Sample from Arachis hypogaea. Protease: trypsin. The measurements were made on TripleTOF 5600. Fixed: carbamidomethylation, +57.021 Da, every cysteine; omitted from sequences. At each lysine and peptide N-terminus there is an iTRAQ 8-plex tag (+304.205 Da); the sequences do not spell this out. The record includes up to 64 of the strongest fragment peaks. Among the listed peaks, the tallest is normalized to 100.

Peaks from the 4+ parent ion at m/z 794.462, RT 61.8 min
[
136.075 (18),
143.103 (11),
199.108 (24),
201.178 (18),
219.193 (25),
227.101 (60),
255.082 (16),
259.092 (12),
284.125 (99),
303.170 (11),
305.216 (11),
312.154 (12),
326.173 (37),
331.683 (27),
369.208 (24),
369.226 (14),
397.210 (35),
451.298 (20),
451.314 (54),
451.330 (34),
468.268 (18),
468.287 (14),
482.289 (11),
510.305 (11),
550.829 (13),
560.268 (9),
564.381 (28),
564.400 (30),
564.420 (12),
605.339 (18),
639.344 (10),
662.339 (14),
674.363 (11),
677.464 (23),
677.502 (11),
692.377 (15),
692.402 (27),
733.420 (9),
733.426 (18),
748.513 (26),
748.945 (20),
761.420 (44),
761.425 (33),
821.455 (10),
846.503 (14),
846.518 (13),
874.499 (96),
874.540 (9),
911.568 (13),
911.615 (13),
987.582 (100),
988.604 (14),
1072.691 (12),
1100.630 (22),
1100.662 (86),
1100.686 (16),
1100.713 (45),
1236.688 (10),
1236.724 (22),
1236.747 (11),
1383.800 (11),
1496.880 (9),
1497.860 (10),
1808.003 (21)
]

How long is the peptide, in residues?
Peptide length = 23 residues.

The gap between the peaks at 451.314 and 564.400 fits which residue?
Gap of 113.086 observed, consistent with residue mass 113.084 for leucine or isoleucine (L/I).

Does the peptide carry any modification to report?
No modifications to list.

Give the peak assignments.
{"y1 +K": 451.314, "y2 +L": 564.400, "y4 +AL": 748.513, "y8": 1236.747, "b1 +Y": 468.268, "b2 +H": 605.339, "b2^2": 303.170, "b3^2 +G": 331.683, "b4 +V": 761.425, "b5 +I": 874.499, "b6 +L": 987.582, "b7 +L": 1100.686, "b10 +PEG": 1383.800, "b10^2": 692.402, "b11 +L": 1496.880, "b11^2": 748.945, "b14-H2O": 1808.003, "a4": 733.426, "a5": 846.518, "internal PEG": 284.125, "internal PEV": 326.173, "internal LPEG": 397.210, "internal PEVYA": 560.268, "Imm-Y": 136.075}

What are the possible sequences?
- YHGVILLPEGLIESIPEVYALLK: 99%